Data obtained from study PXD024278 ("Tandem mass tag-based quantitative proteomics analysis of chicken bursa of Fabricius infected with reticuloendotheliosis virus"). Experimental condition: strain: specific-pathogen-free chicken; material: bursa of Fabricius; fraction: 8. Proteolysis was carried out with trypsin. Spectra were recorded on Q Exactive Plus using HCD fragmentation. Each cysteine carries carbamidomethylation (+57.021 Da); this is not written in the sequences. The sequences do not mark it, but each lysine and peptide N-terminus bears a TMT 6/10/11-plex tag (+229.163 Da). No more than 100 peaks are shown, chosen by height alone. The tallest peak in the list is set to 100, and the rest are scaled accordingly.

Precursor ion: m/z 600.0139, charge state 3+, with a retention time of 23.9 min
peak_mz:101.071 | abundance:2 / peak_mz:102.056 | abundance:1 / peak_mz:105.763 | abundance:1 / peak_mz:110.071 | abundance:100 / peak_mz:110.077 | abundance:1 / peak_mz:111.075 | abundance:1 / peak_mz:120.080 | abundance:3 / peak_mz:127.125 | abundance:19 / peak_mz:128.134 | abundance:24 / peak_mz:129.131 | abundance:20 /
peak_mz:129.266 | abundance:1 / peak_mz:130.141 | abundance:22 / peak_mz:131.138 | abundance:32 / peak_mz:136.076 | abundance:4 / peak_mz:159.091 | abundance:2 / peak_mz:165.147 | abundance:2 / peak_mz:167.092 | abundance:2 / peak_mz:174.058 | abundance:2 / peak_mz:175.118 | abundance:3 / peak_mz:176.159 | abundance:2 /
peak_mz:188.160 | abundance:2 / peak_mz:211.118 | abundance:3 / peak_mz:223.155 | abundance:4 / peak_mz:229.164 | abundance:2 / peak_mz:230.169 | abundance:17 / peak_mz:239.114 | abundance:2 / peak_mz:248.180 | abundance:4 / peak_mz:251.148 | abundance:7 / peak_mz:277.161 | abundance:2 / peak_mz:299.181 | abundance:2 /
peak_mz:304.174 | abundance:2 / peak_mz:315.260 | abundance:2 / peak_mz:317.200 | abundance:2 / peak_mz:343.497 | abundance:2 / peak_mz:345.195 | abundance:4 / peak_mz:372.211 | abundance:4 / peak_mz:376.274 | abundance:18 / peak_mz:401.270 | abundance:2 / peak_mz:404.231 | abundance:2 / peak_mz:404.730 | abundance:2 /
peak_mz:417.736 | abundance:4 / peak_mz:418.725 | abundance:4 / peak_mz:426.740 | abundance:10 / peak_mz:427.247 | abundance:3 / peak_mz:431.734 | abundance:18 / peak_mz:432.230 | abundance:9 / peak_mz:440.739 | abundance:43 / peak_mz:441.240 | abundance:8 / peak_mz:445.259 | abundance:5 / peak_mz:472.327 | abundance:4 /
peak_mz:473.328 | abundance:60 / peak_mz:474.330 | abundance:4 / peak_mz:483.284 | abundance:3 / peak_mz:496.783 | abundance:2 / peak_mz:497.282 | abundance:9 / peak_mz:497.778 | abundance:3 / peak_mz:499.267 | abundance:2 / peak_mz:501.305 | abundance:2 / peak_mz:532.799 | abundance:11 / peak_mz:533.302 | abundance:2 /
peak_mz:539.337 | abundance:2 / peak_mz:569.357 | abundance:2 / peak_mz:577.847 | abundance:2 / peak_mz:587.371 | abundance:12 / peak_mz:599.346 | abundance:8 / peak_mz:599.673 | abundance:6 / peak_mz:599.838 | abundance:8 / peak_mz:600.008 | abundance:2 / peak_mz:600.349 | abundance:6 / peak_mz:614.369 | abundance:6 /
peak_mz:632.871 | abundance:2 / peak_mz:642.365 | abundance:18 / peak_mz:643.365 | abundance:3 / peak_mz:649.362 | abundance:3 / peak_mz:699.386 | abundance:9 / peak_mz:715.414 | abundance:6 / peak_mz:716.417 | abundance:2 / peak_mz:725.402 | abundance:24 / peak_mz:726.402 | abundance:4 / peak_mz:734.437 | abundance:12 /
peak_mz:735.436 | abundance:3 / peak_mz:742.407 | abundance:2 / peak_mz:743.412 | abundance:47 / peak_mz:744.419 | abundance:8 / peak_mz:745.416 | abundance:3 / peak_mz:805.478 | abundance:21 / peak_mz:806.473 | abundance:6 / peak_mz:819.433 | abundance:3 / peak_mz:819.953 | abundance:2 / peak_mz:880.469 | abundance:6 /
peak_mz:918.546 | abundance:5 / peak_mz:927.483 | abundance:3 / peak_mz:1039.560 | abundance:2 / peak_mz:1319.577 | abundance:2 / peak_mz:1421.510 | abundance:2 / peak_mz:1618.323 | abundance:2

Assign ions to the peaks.
376.274	y1
473.328	y2
587.371	y3
734.437	y4
805.478	y5
345.195	b1
432.230	b2
642.365	b4
743.412	b5
880.469	b6
440.739	b6++
497.282	b7++
532.799	b8++
569.357	y3-H2O
725.402	b5-H2O
431.734	b6-H2O++
317.200	a1
404.231	a2
614.369	a4
715.414	a5
600.008	precursor+++
211.118	int TH-CO
223.155	int HI-CO
239.114	int TH
251.148	int HI
110.071	immonium H
120.080	immonium F
230.169	tag ion
127.125	reporter ion
128.134	reporter ion
129.131	reporter ion
130.141	reporter ion
131.138	reporter ion
111.075	immonium H isotope
441.240	b6++ isotope
474.330	y2 isotope
533.302	b8++ isotope
643.365	b4 isotope
716.417	a5 isotope
726.402	b5-H2O isotope
735.436	y4 isotope
744.419	b5 isotope
745.416	b5 2nd isotope

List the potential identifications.
DSPITHIAFNPK, confident, 99%

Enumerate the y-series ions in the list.
y1, y2, y3, y4 and y5.